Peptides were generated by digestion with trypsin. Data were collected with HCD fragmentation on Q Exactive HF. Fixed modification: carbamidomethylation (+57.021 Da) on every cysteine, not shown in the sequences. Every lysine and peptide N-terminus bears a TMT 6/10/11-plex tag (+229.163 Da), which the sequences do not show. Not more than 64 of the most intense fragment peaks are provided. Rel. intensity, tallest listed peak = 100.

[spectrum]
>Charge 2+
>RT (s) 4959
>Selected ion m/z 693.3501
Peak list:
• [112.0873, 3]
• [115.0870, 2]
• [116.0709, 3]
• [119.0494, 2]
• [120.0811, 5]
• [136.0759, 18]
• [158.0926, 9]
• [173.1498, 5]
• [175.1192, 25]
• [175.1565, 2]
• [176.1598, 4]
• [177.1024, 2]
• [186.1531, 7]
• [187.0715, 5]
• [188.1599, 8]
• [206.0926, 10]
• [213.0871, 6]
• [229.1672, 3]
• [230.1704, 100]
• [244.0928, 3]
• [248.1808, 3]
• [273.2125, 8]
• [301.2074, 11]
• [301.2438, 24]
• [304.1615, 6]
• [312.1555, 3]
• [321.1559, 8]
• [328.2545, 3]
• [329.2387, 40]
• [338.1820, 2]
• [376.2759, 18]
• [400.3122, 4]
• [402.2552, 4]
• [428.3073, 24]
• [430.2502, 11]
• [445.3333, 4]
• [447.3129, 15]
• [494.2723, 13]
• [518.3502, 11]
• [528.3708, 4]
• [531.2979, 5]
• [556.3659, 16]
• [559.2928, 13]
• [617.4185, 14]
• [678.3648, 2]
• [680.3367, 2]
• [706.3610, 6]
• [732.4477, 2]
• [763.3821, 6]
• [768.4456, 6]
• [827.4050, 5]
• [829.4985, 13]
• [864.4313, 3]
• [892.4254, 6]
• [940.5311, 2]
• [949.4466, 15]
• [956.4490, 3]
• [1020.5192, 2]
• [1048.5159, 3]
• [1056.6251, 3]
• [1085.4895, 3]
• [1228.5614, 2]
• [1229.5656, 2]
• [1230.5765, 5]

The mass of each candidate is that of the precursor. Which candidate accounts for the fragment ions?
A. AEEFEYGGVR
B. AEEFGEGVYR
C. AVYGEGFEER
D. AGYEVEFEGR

AEEFGEGVYR, choice B. Compare the matched b and y ions: 9 for A, 15 for B, 4 for C and 3 for D.

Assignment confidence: 99%
Peak annotations: 112.0873 imm R-NH3; 120.0811 imm F; 136.0759 imm Y; 158.0926 y1-NH3; 175.1192 y1; 230.1704 intact tag; 244.0928 int. GEG; 273.2125 a1; 301.2074 b1; 321.1559 y2-NH3; 338.1820 y2; 402.2552 a2; 430.2502 b2; 494.2723 y4; 531.2979 a3; 559.2928 b3; 678.3648 a4; 680.3367 y6; 706.3610 b4; 763.3821 b5; 827.4050 y7; 864.4313 a6; 892.4254 b6; 949.4466 b7; 956.4490 y8; 1020.5192 a8; 1048.5159 b8; 1085.4895 y9
Likely also present: VVQPDVAAK (2+, m/z 692.93): 376.2759 y1; 428.3073 b2; 447.3129 y2; 518.3502 y3; 556.3659 b3; 617.4185 y4; 732.4477 y5; 768.4456 b5; 829.4985 y6; 1056.6251 y8